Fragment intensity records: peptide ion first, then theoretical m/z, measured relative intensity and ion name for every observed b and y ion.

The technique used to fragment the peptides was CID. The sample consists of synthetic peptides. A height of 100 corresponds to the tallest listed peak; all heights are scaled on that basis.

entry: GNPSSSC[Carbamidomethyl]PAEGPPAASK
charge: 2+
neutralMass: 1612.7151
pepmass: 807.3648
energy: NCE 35
mass_to_charge: [721.833, 924.479, 627.346, 1084.509, 987.384, 690.251, 1171.541, 570.325, 1258.573, 756.389, 1044.405, 673.306, 1380.585, 1309.548, 858.341, 530.221, 1345.605, 305.182, 1467.617, 473.272, 827.426, 356.156, 1442.658, 778.854, 443.188, 1141.458, 787.304, 376.219, 234.145, 1238.511, 629.790, 269.124, 586.274, 414.217]
h: [100.0, 44.7, 26.8, 15.7, 13.2, 12.8, 12.5, 9.7, 7.8, 7.2, 6.5, 5.0, 4.8, 4.2, 2.7, 2.7, 2.2, 1.9, 1.8, 1.5, 1.4, 1.0, 1.0, 0.8, 0.8, 0.7, 0.7, 0.7, 0.5, 0.4, 0.4, 0.3, 0.2, 0.1]
assignment: ["y15++", "y10", "y7", "y11", "b10", "b7", "y12", "y6", "y13", "y8", "b11", "y14++", "b15", "b14", "b9", "b6", "y14", "y3", "b16", "y5", "y9", "b4", "y15", "y16++", "b5", "b12", "b8", "y4", "y2", "b13", "y13++", "b3", "y12++", "y9++"]

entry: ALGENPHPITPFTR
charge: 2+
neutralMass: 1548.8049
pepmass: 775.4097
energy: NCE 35
mass_to_charge: [831.472, 1065.584, 719.347, 520.288, 621.336, 1030.532, 484.769, 485.235, 683.349, 929.484, 968.531, 1179.627, 734.420, 739.891, 533.296, 416.240, 590.317, 816.400, 1375.700, 582.288, 654.838, 1365.691, 423.235, 371.193, 1274.653, 564.296, 1308.670, 1127.584, 688.354, 276.167, 242.150, 515.769, 637.830, 465.246, 360.177]
h: [100.0, 44.6, 36.2, 24.9, 17.7, 15.1, 14.7, 14.7, 14.1, 12.4, 10.5, 5.1, 4.2, 4.2, 3.4, 2.5, 2.5, 2.3, 2.0, 1.9, 1.6, 1.5, 1.1, 1.1, 1.0, 0.6, 0.6, 0.5, 0.5, 0.4, 0.4, 0.3, 0.1, 0.1, 0.1]
assignment: ["y7", "y9", "b7", "y4", "y5", "b10", "y8++", "b5", "y12++", "b9", "y8", "y10", "y6", "y13++", "y9++", "y7++", "y10++", "b8", "b13", "b6", "y11++", "y12", "y3", "b4", "b12", "b11++", "y11", "b11", "b13++", "y2", "b3", "b10++", "b12++", "b9++", "b7++"]

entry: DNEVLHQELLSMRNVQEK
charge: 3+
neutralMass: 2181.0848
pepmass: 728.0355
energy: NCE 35
mass_to_charge: [862.959, 806.417, 708.331, 1018.497, 673.858, 977.015, 737.888, 359.120, 458.188, 609.337, 991.499, 953.976, 965.432, 783.391, 836.390, 840.412, 617.325, 904.467, 596.304, 496.253, 571.272, 552.795, 773.426, 230.077, 276.155, 483.220, 1104.583, 1078.516, 387.217, 1034.036, 1217.667, 404.214, 354.669, 503.282, 1346.710, 418.698, 252.145, 452.737, 309.166, 1474.768, 1409.673]
h: [100.0, 78.9, 39.7, 30.5, 24.9, 21.3, 15.0, 13.0, 12.2, 11.8, 11.6, 11.1, 10.4, 8.2, 7.4, 7.3, 7.2, 6.9, 6.4, 6.2, 6.2, 5.8, 5.4, 5.2, 4.7, 4.6, 4.4, 3.6, 3.4, 3.2, 2.6, 2.6, 2.6, 2.2, 1.6, 1.5, 1.4, 1.3, 0.6, 0.4, 0.3]
assignment: ["y14++", "y13++", "b6", "b17++", "y11++", "y16++", "y12++", "b3", "b4", "y10++", "y8", "b16++", "b8", "b13++", "b7", "b14++", "y5", "y7", "b10++", "y8++", "b5", "y9++", "y6", "b2", "y2", "b8++", "y9", "b9", "y6++", "y17++", "y10", "y3", "b6++", "y4", "y11", "b7++", "y4++", "y7++", "y5++", "y12", "b12"]

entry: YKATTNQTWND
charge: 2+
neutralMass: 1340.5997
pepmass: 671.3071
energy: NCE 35
mass_to_charge: [1094.526, 604.788, 807.400, 908.447, 1050.449, 535.215, 248.088, 878.364, 565.298, 292.166, 777.316, 464.250, 434.167, 979.412, 547.767, 363.203, 679.341, 1178.544, 283.153, 1208.569, 340.174, 404.203]
h: [100.0, 73.0, 69.4, 63.7, 46.2, 41.1, 36.5, 35.9, 33.3, 30.0, 28.9, 27.5, 27.3, 23.7, 15.5, 11.0, 10.2, 2.6, 1.4, 1.2, 1.1, 0.9]
assignment: ["b9", "b10++", "b7", "b8", "y9", "y4", "y2", "y7", "b5", "b2", "y6", "b4", "y3", "y8", "b9++", "b3", "b6", "y10", "b5++", "b10", "b6++", "b7++"]

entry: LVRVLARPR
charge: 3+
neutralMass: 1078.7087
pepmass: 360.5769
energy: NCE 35
mass_to_charge: [185.134, 213.160, 453.306, 272.172, 175.119, 404.779, 483.820, 468.329, 356.235, 369.261, 581.413, 250.159, 652.450, 306.701, 499.310, 291.210, 326.729, 136.589, 234.668, 612.394, 428.273, 711.462, 808.552]
h: [100.0, 64.0, 46.5, 43.4, 38.1, 37.0, 26.4, 20.7, 18.9, 11.5, 9.4, 8.9, 7.9, 7.7, 7.4, 5.3, 3.9, 3.6, 3.4, 3.3, 2.9, 1.3, 0.3]
assignment: ["b3++", "b2", "b8++", "y2", "y1", "b7++", "y8++", "b4", "y6++", "b3", "b5", "y4++", "b6", "y5++", "y4", "b5++", "b6++", "y2++", "b4++", "y5", "y3", "y6", "b7"]